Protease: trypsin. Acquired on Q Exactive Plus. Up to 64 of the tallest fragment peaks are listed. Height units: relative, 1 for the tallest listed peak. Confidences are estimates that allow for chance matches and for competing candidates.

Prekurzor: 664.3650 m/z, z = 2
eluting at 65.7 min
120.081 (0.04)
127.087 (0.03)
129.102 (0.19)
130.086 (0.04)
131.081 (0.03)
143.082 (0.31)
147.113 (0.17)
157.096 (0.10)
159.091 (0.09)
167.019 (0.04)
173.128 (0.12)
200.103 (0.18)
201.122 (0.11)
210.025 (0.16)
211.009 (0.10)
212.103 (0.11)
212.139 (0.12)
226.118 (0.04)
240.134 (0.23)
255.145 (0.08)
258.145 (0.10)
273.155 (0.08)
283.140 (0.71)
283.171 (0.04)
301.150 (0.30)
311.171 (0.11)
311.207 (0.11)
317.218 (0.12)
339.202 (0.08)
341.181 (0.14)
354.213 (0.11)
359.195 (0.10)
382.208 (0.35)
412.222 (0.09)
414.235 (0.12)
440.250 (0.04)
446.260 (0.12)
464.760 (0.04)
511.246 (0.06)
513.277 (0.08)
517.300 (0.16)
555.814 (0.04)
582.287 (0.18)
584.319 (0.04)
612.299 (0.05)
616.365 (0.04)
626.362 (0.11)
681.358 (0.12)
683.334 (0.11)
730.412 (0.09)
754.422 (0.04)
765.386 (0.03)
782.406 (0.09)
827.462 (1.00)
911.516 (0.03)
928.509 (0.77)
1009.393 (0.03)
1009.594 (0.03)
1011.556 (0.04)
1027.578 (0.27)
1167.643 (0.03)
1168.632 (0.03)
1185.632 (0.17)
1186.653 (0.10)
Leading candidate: [Carbamyl]-VGTVTPNVAEAVK
Estimated probability: 0.85
Other candidates: another sequence or form - 0.15
Elemental formula: C57H98N16O20
Explained intensity: 72%
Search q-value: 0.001
What each peak is: y1-H2O 129.102, y1-NH3 130.086, b1 143.082, y1 147.113, int. TV-CO 173.128, b2 200.103, int. TV 201.122, int. PN 212.103, int. GTV-H2O 240.134, int. GTV 258.145, a3 273.155, b3-H2O 283.140, b3 301.150, int. PNV 311.171, y3 317.218, int. GTVT 359.195, b4-H2O 382.208, int. VTPN 412.222, y8 2+ 414.235, y4 446.260, y9 2+ 464.760, y5 517.300, y11-H2O 2+ 555.814, int. PNVAEA 582.287, y12-H2O 2+ 584.319, y6 616.365, y7 730.412, y8 827.462, y9 928.509, y10 1027.578, y12-H2O 1167.643